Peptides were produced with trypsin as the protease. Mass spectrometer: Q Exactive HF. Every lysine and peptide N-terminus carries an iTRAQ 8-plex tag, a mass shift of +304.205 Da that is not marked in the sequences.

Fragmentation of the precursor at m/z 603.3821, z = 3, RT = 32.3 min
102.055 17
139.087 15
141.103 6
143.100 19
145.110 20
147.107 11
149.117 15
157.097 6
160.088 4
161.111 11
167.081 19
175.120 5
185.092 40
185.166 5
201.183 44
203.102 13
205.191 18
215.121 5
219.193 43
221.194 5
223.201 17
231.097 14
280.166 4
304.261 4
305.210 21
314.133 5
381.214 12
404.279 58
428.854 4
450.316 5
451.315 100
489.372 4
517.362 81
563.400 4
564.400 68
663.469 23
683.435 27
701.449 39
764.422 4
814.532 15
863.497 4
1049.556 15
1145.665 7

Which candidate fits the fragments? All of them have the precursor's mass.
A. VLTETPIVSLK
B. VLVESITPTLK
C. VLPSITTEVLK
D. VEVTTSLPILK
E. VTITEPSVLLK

C - VLPSITTEVLK. Series b and y, matched ions: 4 for A, 4 for B, 8 for C, 3 for D and 3 for E.

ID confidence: 99%
Fragment annotation:
y1: 451.315
y2: 564.400
y3: 663.469
b1: 404.279
b2: 517.362
b4: 701.449
b5: 814.532
b8: 1145.665
b4-H2O: 683.435
a2: 489.372
int(PS-CO): 157.097
int(PS-H2O): 167.081
int(PS): 185.092
int(TT): 203.102
int(TE): 231.097
imm E: 102.055
cleaved tag: 305.210